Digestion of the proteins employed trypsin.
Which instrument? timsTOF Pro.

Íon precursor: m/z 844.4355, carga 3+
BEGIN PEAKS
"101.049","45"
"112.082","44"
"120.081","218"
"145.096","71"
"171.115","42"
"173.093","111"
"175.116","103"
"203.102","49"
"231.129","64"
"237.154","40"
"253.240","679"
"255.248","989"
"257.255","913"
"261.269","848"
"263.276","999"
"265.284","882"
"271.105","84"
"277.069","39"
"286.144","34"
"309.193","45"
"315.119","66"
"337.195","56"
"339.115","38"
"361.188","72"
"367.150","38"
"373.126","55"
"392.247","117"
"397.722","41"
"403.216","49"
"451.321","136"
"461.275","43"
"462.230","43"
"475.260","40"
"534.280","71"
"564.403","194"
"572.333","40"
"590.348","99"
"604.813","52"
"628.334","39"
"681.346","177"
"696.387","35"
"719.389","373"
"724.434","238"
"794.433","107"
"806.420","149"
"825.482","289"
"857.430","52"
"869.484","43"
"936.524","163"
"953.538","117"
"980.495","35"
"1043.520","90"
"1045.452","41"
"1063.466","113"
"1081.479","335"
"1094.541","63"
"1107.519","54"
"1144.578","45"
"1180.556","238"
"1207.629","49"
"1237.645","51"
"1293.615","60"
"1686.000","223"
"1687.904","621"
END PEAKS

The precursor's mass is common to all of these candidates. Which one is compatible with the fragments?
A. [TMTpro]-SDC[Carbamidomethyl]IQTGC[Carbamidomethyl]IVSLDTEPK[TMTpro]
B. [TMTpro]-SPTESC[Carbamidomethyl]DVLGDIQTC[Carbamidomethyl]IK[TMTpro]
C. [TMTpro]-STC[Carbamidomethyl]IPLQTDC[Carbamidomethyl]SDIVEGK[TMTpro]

B, namely [TMTpro]-SPTESC[Carbamidomethyl]DVLGDIQTC[Carbamidomethyl]IK[TMTpro].

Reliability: very high, 99%
Matched peaks:
mz,ion
719.389,b4
1081.479,b7
825.482,y4
1180.556,b8
724.434,y3
564.403,y2
936.524,y5-NH3
806.420,b5
451.321,y1
392.247,b1
953.538,y5
1063.466,b7-H2O
590.348,b3
572.333,b3-H2O
Likely co-fragmented peptide: [TMTpro]-GGDFLEGNIITAAQM[Oxidation]SQVNSR, charge 3, m/z 843.43; its peaks: y4 475.260, b3 534.280, b5 794.433, b7 980.495, b8 1094.541, y10 1107.519, b9 1207.629